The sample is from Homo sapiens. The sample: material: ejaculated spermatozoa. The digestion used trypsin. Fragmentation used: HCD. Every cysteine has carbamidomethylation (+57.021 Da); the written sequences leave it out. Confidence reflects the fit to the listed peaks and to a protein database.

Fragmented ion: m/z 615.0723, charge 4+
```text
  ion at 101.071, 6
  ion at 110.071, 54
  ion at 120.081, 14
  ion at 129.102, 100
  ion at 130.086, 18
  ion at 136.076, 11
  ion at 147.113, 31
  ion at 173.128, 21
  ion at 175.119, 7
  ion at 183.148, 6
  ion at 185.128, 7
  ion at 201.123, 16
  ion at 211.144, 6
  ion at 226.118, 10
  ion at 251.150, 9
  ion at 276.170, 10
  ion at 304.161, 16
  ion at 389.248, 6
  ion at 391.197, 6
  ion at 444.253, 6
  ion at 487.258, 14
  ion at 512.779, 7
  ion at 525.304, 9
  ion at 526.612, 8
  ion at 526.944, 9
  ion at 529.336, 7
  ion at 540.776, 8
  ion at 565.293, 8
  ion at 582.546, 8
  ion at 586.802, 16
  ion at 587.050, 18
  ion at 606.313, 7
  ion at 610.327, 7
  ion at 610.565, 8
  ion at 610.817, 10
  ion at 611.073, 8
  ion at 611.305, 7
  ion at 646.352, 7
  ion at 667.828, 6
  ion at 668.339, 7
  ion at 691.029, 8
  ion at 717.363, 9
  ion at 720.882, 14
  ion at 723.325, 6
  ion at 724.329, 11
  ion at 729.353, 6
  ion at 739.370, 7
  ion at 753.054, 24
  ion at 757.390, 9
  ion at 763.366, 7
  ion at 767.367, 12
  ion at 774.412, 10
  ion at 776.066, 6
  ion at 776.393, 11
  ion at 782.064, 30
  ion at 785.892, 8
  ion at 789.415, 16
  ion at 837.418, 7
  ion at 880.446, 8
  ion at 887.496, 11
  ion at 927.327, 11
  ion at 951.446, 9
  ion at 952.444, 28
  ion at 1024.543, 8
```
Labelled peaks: 147.113 -> y1 +K; 389.248 -> y3 +NK; 646.352 -> y5 +QE; 774.412 -> y6 +Q; 887.496 -> y7 +L; 444.253 -> y7^2+; 1024.543 -> y8 +H; 512.779 -> y8^2+; 720.882 -> y12^2+; 789.415 -> y13^2+ +H; 526.612 -> y13^3+; 691.029 -> y17^3+; 753.054 -> y19^3+ +GE; 782.064 -> y20^3+ +S; 586.802 -> y20^4+; 201.123 -> b2 +LS; 767.367 -> b7; 880.446 -> b8 +L; 667.828 -> b12^2+; 717.363 -> b13^2+ +V; 785.892 -> b14^2+ +H; 129.102 -> y1-18; 130.086 -> y1-17; 757.390 -> y6-17; 173.128 -> a2; 739.370 -> a7; 610.565 -> p-18^4+; 610.817 -> p-17^4+; 251.150 -> internal HL; 101.071 -> imm Q; 110.071 -> imm H; 526.944 -> y13^3+ 13C; 587.050 -> y20^4+ 13C; 611.073 -> p-17^4+ 13C
Top hit: LSGEKDHLHSVMVHLQQENKK 99%
Formula: C105H173N33O33S; Calculated mass: 2456.2594 Da; Precursor error: +0.3 ppm; From protein: Polyamine-modulated factor 1-binding protein 1 (PMFBP1, Q8TBY8); Neutral mass: 2456.260 Da; Order not fixed by the main ion series: G3-E4, K5-H7, S10-M12, Q17-E18, N19-K20